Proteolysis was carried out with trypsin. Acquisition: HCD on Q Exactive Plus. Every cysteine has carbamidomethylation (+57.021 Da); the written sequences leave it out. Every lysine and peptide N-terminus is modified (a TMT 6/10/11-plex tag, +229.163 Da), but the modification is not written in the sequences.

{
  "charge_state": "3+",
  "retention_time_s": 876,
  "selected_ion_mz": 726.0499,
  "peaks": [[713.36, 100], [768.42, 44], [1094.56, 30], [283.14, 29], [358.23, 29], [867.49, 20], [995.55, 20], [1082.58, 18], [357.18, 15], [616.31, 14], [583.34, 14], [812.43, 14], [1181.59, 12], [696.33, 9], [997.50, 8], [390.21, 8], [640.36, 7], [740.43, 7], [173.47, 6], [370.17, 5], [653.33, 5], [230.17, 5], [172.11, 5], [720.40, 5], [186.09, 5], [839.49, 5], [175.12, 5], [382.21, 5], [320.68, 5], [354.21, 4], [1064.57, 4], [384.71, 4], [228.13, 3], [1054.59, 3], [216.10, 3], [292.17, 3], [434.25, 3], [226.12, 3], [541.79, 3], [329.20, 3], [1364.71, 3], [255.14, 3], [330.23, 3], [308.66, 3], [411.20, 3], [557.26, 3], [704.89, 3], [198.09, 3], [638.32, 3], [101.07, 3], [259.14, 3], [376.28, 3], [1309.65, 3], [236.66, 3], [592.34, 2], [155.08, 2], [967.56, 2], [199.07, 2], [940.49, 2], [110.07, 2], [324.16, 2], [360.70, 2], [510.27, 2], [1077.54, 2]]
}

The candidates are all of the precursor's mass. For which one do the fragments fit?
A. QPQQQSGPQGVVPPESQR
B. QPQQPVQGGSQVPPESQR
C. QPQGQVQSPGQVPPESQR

Select C (QPQGQVQSPGQVPPESQR). Match counts for b and y ions: 10 for A, 11 for B and 20 for C.

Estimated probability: 99%
Peak identities:
y1	175.12
y3	390.21
y5	616.31
y5²⁺	308.66
y6	713.36
y6²⁺	357.18
y7	812.43
y8	940.49
y9	997.50
y10	1094.56
y11	1181.59
y12	1309.65
b1	358.23
b3	583.34
b4	640.36
b5	768.42
b6	867.49
b7	995.55
b8	1082.58
b11	1364.71
y6-NH3	696.33
y10-NH3	1077.54
b8-H2O	1064.57
a1	330.23
a5	740.43
a6	839.49
a7	967.56
a8	1054.59
PG internal	155.08
QG internal	186.09
QS-H2O internal	198.09
QS internal	216.10
PQ internal	226.12
QV internal	228.13
PQG internal	283.14
PPE internal	324.16
QSPG internal	370.17
PGQV internal	382.21
PQGQ internal	411.20
PQGQV internal	510.27
PQGQVQ internal	638.32
immonium Q	101.07
intact tag	230.17